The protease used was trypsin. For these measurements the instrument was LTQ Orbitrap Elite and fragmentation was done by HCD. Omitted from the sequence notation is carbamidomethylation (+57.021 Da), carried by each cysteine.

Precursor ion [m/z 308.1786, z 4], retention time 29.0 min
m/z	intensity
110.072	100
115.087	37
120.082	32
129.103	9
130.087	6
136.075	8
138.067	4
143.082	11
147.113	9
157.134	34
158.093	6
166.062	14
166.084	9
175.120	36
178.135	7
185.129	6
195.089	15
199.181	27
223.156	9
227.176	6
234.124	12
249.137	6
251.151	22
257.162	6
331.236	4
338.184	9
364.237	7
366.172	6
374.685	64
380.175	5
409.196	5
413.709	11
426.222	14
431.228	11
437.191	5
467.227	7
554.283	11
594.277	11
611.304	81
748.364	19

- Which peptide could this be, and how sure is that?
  {"AALILHGQGGHR": "99%"}

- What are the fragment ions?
  110.07 is H immonium; 115.09 is a2; 143.08 is b2; 157.13 is int(AL-CO); 158.09 is y1-NH3; 175.12 is y1; 185.13 is int(AL); 195.09 is int(HG); 199.18 is int(LI-CO); 223.16 is int(LH-CO); 227.18 is int(LI); 251.15 is int(LH); 364.24 is int(ILH); 366.17 is y7-NH3^2+; 374.69 is y7^2+; 409.20 is y4-NH3; 426.22 is y4; 431.23 is y8^2+; 554.28 is y5; 594.28 is y6-NH3; 611.30 is y6; 748.36 is y7

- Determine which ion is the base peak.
  Assignment for m/z 110.072: H immonium, i.e. the immonium ion of histidine.